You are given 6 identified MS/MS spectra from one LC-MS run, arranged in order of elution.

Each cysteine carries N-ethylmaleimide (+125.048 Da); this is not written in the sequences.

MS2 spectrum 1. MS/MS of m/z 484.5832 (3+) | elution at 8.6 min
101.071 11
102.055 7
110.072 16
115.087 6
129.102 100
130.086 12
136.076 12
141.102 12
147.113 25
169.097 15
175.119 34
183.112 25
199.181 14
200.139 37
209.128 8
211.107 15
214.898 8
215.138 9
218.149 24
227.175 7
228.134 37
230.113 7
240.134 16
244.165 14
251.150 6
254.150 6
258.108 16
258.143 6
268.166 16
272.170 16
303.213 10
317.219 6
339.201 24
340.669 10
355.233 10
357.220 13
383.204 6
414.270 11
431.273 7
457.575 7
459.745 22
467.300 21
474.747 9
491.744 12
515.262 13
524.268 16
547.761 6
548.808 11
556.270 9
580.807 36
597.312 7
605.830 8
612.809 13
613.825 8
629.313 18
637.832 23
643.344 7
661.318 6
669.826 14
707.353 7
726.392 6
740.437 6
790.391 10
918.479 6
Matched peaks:
175.119,y1 +R
303.213,y2 +K
431.273,y3 +Q
707.353,y5 +M[+15.9949]E
491.744,y7^2+ +KM[+15.9949]
556.270,y8^2+ +E
612.809,y9^2+ +L
669.826,y10^2+ +N
228.134,b2 +LN
790.391,y6-CH4SO
918.479,y7-CH4SO
459.745,y7-CH4SO^2+
524.268,y8-CH4SO^2+
580.807,y9-CH4SO^2+
637.832,y10-CH4SO^2+
661.318,y10-NH3^2+
211.107,b2-NH3
200.139,a2
101.071,immonium Q
102.055,immonium E
Rank 1: LNLEKM[+15.9949]M[+15.9949]EQKR
Reliability: very high, 99%
Theoretical neutral mass: 1450.7272 Da; Backbone bonds with an ion: 8 of 10; Stretches of unproven order: K5-M6, M7-E8

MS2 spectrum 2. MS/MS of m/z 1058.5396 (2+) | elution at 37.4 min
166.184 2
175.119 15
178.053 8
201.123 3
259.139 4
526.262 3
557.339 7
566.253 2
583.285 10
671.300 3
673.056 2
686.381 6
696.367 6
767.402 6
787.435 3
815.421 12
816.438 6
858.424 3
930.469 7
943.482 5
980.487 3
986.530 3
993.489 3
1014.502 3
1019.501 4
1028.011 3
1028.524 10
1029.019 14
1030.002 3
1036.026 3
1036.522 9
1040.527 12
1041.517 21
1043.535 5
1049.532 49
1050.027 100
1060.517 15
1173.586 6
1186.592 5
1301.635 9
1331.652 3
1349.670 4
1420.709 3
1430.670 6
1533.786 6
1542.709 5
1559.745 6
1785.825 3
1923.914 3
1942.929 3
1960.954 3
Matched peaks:
175.119,y1 +R
526.262,y4 +SYT
583.285,y5 +G
696.367,y6 +I
767.402,y7 +A
930.469,y8 +Y
1173.586,y10 +DK
1301.635,y11 +Q
1430.670,y12 +E
1559.745,y13 +E
858.424,y14^2+ +R
201.123,b2 +LS
557.339,b5 +ISR
686.381,b6 +E
815.421,b7 +E
943.482,b8 +Q
1186.592,b10 +DK
1349.670,b11 +Y
1420.709,b12 +A
1533.786,b13 +I
259.139,y2-NH3
566.253,y5-NH3
1041.517,y9-NH3
1542.709,y13-NH3
1785.825,y15-NH3
993.489,y17-NH3^2+
1331.652,b11-H2O
1923.914,b17-H2O
1049.532,precursor-H2O^2+
1050.027,precursor-NH3^2+
Rank 1: LSISREEQDKYAIGSYTR
Reliability: very high, 99%
Theoretical neutral mass: 2115.0596 Da; Backbone bonds with an ion: 12 of 17; Stretches of unproven order: L1-S2, I3-S4, D9-K10, S15-T17

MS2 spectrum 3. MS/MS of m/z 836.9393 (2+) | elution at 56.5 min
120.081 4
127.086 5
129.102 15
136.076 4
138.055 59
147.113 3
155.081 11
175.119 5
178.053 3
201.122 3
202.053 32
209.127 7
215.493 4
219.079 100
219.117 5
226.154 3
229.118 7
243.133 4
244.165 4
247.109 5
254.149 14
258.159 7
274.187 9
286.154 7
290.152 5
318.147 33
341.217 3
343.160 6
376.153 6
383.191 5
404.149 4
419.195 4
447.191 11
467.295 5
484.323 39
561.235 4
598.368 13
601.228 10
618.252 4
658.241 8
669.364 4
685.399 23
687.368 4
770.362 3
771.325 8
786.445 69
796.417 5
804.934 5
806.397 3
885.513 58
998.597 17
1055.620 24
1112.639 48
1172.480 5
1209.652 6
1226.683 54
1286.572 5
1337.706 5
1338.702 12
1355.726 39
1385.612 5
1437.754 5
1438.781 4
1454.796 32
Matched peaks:
274.187,y2 +RV
484.323,y4 +PL
598.368,y5 +N
685.399,y6 +S
786.445,y7 +T
885.513,y8 +V
998.597,y9 +L
1055.620,y10 +G
1112.639,y11 +G
1226.683,y12 +N
1355.726,y13 +E
1454.796,y14 +V
219.079,b2 +AM[+15.9949]
318.147,b3 +V
447.191,b4 +E
561.235,b5 +N
618.252,b6 +G
467.295,y4-NH3
1209.652,y12-NH3
1337.706,y13-H2O
1338.702,y13-NH3
669.364,y13-H2O^2+
1437.754,y14-NH3
155.081,b2-CH4SO
254.149,b3-CH4SO
383.191,b4-CH4SO
601.228,b6-NH3
771.325,b8-NH3
290.152,a3
419.195,a4
804.934,precursor-CH4SO^2+
201.122,VT internal
219.117,M[+15.9949]V-CO internal
229.118,VE internal
247.109,M[+15.9949]V internal
343.160,VEN internal
376.153,M[+15.9949]VE internal
Rank 1: AM[+15.9949]VENGGLVTSNPLRV
Reliability: very high, 99%
Theoretical neutral mass: 1671.8614 Da; Backbone bonds with an ion: 12 of 15; Stretches of unproven order: A1-M2, P13-L14, R15-V16

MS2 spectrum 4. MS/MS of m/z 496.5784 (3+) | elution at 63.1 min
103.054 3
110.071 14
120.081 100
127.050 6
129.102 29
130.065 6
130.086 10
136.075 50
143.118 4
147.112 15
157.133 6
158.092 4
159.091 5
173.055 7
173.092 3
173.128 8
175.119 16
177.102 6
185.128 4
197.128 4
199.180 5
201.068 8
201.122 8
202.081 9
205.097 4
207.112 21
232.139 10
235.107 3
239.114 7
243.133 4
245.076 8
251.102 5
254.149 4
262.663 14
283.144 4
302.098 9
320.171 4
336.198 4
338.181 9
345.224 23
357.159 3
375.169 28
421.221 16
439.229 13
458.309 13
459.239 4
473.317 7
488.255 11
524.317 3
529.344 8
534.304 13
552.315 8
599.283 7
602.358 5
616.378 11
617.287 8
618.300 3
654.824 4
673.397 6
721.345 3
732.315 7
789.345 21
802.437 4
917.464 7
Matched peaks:
147.112,y1 +K
375.169,y2 +C
488.255,y3 +L
617.287,y4 +E
732.315,y5 +D
789.345,y6 +G
201.122,b2 +SL
338.181,b3 +H
439.229,b4 +T
552.315,b5 +L
129.102,y1-H2O
130.086,y1-NH3
357.159,y2-H2O
599.283,y4-H2O
320.171,b3-H2O
421.221,b4-H2O
534.304,b5-H2O
173.128,a2
524.317,a5
173.055,GD internal
177.102,FG-CO internal
205.097,FG internal
239.114,HT internal
243.133,EL internal
245.076,DE internal
302.098,GDE internal
110.071,immonium H
120.081,immonium F
Rank 1: SLHTLFGDELCK
Reliability: very high, 99%
Theoretical neutral mass: 1486.7126 Da; Backbone bonds with an ion: 10 of 11; Stretches of unproven order: S1-L2

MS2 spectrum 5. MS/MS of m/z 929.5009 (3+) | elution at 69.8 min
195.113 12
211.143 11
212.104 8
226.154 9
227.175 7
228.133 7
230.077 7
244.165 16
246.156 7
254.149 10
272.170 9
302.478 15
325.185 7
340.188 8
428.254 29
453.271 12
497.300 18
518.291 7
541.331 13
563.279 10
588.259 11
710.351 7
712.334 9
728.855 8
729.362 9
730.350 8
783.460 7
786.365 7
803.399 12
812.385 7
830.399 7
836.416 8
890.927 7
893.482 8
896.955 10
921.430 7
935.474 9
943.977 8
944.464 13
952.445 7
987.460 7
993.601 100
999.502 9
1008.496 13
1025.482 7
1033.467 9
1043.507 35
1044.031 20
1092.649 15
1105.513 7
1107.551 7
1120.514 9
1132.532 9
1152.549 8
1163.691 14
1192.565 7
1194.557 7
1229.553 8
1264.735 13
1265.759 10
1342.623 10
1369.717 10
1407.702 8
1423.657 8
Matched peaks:
244.165,y2 +PK
428.254,y4 +PS
541.331,y5 +L
783.460,y7 +EI
993.601,y9 +PL
497.300,y9^2+
1092.649,y10 +V
1163.691,y11 +A
1264.735,y12 +T
588.259,b6
1043.507,b10
1423.657,b14
712.334,b14^2+
812.385,b16^2+ +VT
226.154,y2-H2O
1025.482,b10-H2O
803.399,b16-H2O^2+
195.113,PP internal
211.143,PL internal
227.175,IL internal
453.271,PLEI internal
Rank 1: VSQTGDPKETPPEGVTAVPLEILPSPK
Reliability: high, 90%
Theoretical neutral mass: 2785.4749 Da; Backbone bonds with an ion: 11 of 26; Stretches of unproven order: V1-D6, P7-T10, P11-G14, P19-L20, E21-I22, P24-S25, P26-K27

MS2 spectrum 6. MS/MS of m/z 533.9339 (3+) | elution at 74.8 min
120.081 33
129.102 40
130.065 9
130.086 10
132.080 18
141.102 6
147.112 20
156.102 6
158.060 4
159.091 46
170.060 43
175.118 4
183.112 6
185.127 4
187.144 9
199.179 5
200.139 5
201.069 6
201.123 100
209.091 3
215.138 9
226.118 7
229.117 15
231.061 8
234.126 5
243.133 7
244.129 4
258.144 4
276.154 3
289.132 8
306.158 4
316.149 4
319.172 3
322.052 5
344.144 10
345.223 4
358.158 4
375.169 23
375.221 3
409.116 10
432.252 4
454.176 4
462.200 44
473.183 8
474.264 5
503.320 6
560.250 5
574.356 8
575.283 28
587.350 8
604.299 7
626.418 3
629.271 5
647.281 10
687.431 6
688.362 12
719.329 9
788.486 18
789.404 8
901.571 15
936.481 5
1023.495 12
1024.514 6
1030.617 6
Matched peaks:
147.112,y1 +K
375.169,y2 +C
462.200,y3 +S
575.283,y4 +I
688.362,y5 +L
789.404,y6 +T
936.481,y7 +F
1023.495,y8 +S
129.102,y1-H2O
130.086,y1-NH3
316.149,b2-H2O
560.250,b4-NH3
647.281,b5-NH3
604.299,b10-H2O^2+
306.158,a2
120.081,immonium F
159.091,immonium W
Rank 1: WFDKSFTLISCK
Reliability: very high, 99%
Theoretical neutral mass: 1598.7803 Da; Backbone bonds with an ion: 8 of 11; Stretches of unproven order: W1-K4
Probably co-isolated: DIDDLELTLAKVEK (3+), giving b2 229.117, y2 276.154, b3 344.144, y3 375.221, y4 503.320, y5 574.356, y6 687.431, y7 788.486, y8 901.571

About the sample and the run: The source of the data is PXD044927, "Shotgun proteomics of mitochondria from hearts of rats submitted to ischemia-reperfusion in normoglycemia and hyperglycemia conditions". Sampled organism(s): Rattus norvegicus. Study of how hyperglycemia affects heart sensitivity to ischemia-reperfusion. Isolated rat hearts were perfused ex vivo with normoglycemic or hyperglycemic Krebs-Henseleit buffer and submitted to ischemia-reperfusion, and cardiac mitochondria were analysed by label-free shotgun proteomics. Recorded for this sample: material: cardiac mitochondria; treatment: ex vivo ischemia-reperfusion; medium: hyperglycemic Krebs-Henseleit buffer. Digestion enzyme: trypsin. Which instrument? Q Exactive HF.